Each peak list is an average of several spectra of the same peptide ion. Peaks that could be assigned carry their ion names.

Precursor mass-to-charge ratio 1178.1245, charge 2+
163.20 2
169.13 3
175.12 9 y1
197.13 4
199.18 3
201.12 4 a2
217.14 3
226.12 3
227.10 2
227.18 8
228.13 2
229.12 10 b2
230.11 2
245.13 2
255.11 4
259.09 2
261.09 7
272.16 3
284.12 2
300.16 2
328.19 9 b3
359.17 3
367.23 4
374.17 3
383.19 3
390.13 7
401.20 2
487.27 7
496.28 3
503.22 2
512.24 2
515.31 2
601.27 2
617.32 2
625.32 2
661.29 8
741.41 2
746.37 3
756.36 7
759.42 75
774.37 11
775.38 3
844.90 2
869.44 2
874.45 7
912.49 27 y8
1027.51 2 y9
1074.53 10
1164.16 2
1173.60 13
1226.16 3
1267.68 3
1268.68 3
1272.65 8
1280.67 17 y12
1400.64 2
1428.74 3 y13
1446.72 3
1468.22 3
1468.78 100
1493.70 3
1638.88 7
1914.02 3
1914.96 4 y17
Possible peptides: {"EVVLPFNKF[Deamidated]PGVDPLLGPEMR": 0.90}
PTMs: deamidation on F9
Elemental formula: C110H171N25O30S
Share of listed intensity explained: 18%
Protein match: Carbamoyl phosphate synthase large chain (carB, P00968)
Residues: 892-912
Taxon: Escherichia coli
Order not shown by the fragments: E1-V2, P5-K8, P10-V12, P14-M20

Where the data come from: Organism(s): Escherichia coli. Fragmentation: HCD.